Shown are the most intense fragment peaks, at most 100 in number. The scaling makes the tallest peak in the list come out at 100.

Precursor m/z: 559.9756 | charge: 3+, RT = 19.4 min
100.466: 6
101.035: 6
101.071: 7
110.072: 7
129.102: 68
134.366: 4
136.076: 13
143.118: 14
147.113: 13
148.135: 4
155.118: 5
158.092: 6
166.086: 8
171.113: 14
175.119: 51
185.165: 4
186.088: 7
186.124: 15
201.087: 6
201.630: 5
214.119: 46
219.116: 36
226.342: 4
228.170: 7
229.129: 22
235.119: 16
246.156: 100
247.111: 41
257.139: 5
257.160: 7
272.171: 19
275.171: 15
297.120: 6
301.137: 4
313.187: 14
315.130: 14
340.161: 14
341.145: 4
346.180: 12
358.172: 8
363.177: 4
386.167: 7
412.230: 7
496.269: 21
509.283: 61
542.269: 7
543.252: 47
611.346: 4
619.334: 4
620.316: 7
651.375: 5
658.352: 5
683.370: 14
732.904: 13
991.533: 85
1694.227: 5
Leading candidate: [Carbamyl]-GLVM[Oxidation]VKPGSIQPHQK (confidence 0.80)
Assigned peaks:
mz,ion
101.035,b(1)
101.071,Q immonium
110.072,H immonium
129.102,y(1)-H2O
147.113,y(1)
186.124,a(2)
214.119,b(2)
257.160,y(2)-H2O
275.171,y(2)
313.187,b(3)
346.180,internal-VM[Oxidation]V
363.177,internal-QPH
412.230,y(3)
496.269,y(9)++
509.283,y(4)
620.316,y(5)-NH3
683.370,y(12)++
732.904,y(13)++
991.533,y(9)

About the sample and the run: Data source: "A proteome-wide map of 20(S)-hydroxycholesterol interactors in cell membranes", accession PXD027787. The sample was obtained from Mus musculus. Biotinylated probe pulldowns from NIH3T3 cell lysates; on-bead reduction, alkylation and trypsin digestion; C18 stage-tip desalting; TMT6/TMT10 labelling or label-free; Orbitrap Eclipse with real-time search and Q Exactive HF. Digest: trypsin. Fragmentation by HCD.